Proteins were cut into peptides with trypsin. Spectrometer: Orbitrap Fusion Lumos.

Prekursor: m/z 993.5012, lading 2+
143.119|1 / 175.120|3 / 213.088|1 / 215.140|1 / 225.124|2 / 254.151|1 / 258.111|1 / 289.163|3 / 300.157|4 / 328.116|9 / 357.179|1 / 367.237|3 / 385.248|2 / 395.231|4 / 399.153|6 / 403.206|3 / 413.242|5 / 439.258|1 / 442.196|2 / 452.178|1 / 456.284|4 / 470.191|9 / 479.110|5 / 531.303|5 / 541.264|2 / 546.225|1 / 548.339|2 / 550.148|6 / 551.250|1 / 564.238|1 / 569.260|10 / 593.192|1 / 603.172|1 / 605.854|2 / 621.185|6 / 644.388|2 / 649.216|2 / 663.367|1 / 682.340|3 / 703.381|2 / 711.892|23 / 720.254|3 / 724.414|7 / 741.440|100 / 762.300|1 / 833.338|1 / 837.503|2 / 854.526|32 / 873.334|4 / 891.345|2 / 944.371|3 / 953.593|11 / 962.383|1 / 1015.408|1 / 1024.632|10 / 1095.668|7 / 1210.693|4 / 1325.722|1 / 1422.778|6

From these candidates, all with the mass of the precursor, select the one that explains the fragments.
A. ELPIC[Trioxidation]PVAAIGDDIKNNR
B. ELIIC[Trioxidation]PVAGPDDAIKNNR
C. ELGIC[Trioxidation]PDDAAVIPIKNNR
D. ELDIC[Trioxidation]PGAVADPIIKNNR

C, ELGIC[Trioxidation]PDDAAVIPIKNNR. In terms of matched b and y ions, the counts are 5 for A, 5 for B, 22 for C and 8 for D.

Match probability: 90%
Labelled peaks: [(175.12, "y1"), (289.16, "y2"), (403.21, "y3"), (531.30, "y4"), (644.39, "y5"), (741.44, "y6"), (854.53, "y7"), (953.59, "y8"), (1024.63, "y9"), (1095.67, "y10"), (548.34, "y10++"), (1210.69, "y11"), (605.85, "y11++"), (1325.72, "y12"), (663.37, "y12++"), (1422.78, "y13"), (711.89, "y13++"), (300.16, "b3"), (413.24, "b4"), (564.24, "b5"), (891.35, "b8"), (962.38, "b9"), (724.41, "y6-NH3"), (837.50, "y7-NH3"), (703.38, "y13-NH3++"), (225.12, "b2-H2O"), (395.23, "b4-H2O"), (546.23, "b5-H2O"), (873.33, "b8-H2O"), (944.37, "b9-H2O"), (1015.41, "b10-H2O"), (215.14, "a2"), (385.25, "a4"), (213.09, "int PD"), (258.11, "int DAA"), (328.12, "int PDD"), (357.18, "int DAAV"), (399.15, "int PDDA"), (470.19, "int PDDAA"), (479.11, "int C[Trioxidation]PDD"), (569.26, "int PDDAAV")]